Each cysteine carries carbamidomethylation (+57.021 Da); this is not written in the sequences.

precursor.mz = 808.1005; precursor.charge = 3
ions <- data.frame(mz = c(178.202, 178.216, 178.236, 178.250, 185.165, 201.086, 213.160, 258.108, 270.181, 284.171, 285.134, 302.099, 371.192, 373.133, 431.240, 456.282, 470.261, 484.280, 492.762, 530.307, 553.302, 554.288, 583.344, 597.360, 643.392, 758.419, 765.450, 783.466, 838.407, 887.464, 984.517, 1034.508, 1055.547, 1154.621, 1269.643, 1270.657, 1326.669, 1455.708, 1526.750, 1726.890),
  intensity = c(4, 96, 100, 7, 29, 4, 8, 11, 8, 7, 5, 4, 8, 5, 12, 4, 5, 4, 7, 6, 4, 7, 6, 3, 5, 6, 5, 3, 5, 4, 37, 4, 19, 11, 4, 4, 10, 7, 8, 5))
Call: VIGAEILSLAEGDVAPEDLVFHK
Chance of being right: 0.99
Competing matches: n/a
Modifications: none | Bond coverage: 18 of 22 | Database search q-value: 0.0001 | Observed mass: 2421.280 Da | Stretches of unproven order: V1-I2, A4-E5, L7-S8, H22-K23
Fragment ions: 284.171 [y2], 431.240 [y3], 530.307 [y4], 643.392 [y5], 758.419 [y6], 887.464 [y7], 984.517 [y8], 492.762 [y8^2], 1055.547 [y9], 1154.621 [y10], 1269.643 [y11], 1326.669 [y12], 1455.708 [y13], 1526.750 [y14], 213.160 [b2], 270.181 [b3], 470.261 [b5], 583.344 [b6], 783.466 [b8], 765.450 [b8-H2O], 185.165 [a2], 201.086 [int AE], 258.108 [int GAE], 285.134 [int FH], 302.099 [int EGD], 371.192 [int IGAE], 373.133 [int AEGD], 1270.657 [y11 13C]

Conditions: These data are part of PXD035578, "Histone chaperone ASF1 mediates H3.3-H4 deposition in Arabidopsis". Sample organism: Arabidopsis thaliana. Conditions of this sample: strain: Col-0; method: IP-MS, 140 min gradient, Orbitrap. Protein cleavage by trypsin. The peptide ions were fragmented by HCD.